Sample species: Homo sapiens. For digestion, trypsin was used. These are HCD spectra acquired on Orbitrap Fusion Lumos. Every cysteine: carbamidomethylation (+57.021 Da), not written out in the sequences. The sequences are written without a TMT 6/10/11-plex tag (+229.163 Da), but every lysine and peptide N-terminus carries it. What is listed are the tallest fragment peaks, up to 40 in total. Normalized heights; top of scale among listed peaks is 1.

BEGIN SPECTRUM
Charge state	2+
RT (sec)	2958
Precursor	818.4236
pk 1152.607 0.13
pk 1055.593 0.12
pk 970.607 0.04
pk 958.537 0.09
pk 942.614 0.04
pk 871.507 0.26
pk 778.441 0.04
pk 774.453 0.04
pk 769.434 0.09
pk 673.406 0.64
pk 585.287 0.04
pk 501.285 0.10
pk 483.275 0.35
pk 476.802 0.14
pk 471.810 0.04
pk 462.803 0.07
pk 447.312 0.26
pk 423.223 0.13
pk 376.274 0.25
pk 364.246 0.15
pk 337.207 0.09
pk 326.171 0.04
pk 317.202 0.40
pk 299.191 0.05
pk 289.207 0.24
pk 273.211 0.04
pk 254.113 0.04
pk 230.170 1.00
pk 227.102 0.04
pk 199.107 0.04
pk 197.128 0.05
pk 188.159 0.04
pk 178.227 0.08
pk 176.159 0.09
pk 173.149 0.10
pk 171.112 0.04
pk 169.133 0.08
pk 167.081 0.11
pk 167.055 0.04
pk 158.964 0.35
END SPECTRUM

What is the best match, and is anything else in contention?
SPS[Phospho]PSPTPEAK - 95%

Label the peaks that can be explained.
171.11 -> int. PT-28, 199.11 -> int. PT, 227.10 -> int. PE, 230.17 -> cleaved tag, 289.21 -> a1, 317.20 -> b1, 376.27 -> y1, 447.31 -> y2, 483.28 -> b3-98, 673.41 -> y4, 769.43 -> p-98^2+, 774.45 -> y5, 871.51 -> y6, 958.54 -> y7, 1055.59 -> y8